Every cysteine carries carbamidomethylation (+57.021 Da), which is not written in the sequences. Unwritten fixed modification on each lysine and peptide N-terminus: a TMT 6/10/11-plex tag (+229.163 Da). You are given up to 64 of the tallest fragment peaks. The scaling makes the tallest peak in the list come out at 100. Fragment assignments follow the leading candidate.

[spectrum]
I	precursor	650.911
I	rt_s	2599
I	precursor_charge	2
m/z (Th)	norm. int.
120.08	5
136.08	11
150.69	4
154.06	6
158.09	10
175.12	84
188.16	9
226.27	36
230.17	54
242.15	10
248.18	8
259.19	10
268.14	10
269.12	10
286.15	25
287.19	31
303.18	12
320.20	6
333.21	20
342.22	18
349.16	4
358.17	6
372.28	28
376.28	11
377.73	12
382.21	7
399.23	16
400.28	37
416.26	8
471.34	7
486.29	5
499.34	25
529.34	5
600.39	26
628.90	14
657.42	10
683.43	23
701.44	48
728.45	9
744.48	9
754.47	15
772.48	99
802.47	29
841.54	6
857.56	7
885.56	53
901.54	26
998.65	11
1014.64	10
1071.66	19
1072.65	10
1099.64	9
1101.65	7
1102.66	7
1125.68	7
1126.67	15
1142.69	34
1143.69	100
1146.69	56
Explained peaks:
175.12 → y1 +R
303.18 → y2 +Q
416.26 → y3 +I
529.34 → y4 +I
802.47 → y7 +TTA
901.54 → y8 +V
1014.64 → y9 +L
287.19 → b1 +G
400.28 → b2 +L
499.34 → b3 +V
600.39 → b4 +T
701.44 → b5 +T
772.48 → b6 +A
885.56 → b7 +I
998.65 → b8 +I
158.09 → y1-NH3
286.15 → y2-NH3
399.23 → y3-NH3
342.22 → y6-H2O++
683.43 → b5-H2O
754.47 → b6-H2O
259.19 → a1
372.28 → a2
744.48 → a6
857.56 → a7
242.15 → internal IQ
230.17 → tag ion
Ranking: {"GLVTTAIIQR": "very strong, 99%"}
Modified residues: only the fixed ones | Molecular formula: C55[13C]4H106N15[15N]O16 | Matched intensity: 60% | Source protein: Translation initiation factor IF-2, mitochondrial (MTIF2, P46199) | Organism: Homo sapiens

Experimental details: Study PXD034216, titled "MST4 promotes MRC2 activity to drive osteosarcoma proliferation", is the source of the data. organism=Homo sapiens. Experimental condition: strain: SaOS-2; material: osteosarcoma cells; tmt mix: MST4 overexpression and empty vector control, three replicates each. Peptides were produced with trypsin as the protease. The mass spectrometer used was Orbitrap Fusion, with HCD as the fragmentation method.